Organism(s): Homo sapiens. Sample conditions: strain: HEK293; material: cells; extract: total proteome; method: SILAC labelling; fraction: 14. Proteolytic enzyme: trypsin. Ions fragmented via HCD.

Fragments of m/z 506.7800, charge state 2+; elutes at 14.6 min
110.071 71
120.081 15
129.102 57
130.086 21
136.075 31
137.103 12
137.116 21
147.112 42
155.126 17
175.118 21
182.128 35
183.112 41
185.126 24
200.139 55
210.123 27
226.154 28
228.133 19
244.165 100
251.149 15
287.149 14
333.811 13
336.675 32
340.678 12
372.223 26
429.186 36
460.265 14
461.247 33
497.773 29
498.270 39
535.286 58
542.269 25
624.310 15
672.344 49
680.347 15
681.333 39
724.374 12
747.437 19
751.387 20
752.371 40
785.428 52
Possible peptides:
#1 QVIHYGAPK [0.99]
Modified residues: none | Molecular formula: C47H73N13O12 | Precursor error: -4.7 ppm | Intensity explained: 79% | Bonds covered: 6 of 8 | Organism: Homo sapiens | Order not fixed by the main ion series: Q1-V2, G6-A7
Marked peaks:
147.112: y1
244.165: y2
372.223: y4
535.286: y5
672.344: y6
336.675: y6++
785.428: y7
228.133: b2
129.102: y1-H2O
130.086: y1-NH3
226.154: y2-H2O
210.123: b2-H2O
460.265: b4-H2O
461.247: b4-NH3
624.310: b5-NH3
680.347: b6-H2O
681.333: b6-NH3
340.678: b6-H2O++
751.387: b7-H2O
752.371: b7-NH3
200.139: a2
497.773: precursor-H2O++
498.270: precursor-NH3++
251.149: int. IH
429.186: int. HYGA
110.071: imm(H)
136.075: imm(Y)